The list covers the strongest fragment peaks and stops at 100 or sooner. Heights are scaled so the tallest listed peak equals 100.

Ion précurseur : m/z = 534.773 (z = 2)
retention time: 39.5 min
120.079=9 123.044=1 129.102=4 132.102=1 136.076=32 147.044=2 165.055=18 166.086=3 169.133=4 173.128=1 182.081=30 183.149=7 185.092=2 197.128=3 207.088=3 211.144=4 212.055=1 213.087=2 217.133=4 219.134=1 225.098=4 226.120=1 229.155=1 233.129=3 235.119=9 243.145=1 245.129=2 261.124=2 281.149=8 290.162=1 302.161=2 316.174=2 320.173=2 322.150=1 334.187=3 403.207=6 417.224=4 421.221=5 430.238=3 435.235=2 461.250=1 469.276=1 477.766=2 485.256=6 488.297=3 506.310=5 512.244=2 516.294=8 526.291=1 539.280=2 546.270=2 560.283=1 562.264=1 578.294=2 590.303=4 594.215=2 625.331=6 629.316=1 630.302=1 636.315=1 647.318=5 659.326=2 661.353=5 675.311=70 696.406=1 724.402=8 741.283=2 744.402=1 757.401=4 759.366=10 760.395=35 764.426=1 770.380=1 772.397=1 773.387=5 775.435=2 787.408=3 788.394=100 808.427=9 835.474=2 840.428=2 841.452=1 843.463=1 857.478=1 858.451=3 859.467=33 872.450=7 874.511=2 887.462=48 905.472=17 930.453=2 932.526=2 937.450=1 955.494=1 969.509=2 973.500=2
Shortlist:
* YPREEIVY, probability 99%
Chemical formula: C50H73N11O15 | Theoretical neutral mass: 1067.5288 Da | Share of listed intensity explained: 64%
Assigned peaks: imm Y at 136.076, y1 at 182.081, a2 at 233.129, b2 at 261.124, y2 at 281.149, b3 at 417.224, PREE internal at 512.244, b4 at 546.270, PREEI internal at 625.331, a5 at 647.318, b5 at 675.311, PREEIV internal at 724.402, a6 at 760.395, b6-H2O at 770.380, b6 at 788.394, y6 at 808.427, a7 at 859.467, b7 at 887.462, y7 at 905.472

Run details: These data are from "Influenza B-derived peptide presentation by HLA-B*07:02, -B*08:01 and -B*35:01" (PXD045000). This sample is of Homo sapiens origin. Recorded for this sample: strain: C1R.B*35:01; material: B-lymphoblastoid cells; genotype: transfected with HLA-B*35:01; treatment: uninfected; extract: HLA class I peptides immunopurified with W6/32 antibody; fraction: pool 6. Enzyme: none (no digestion step). The data come from Q Exactive.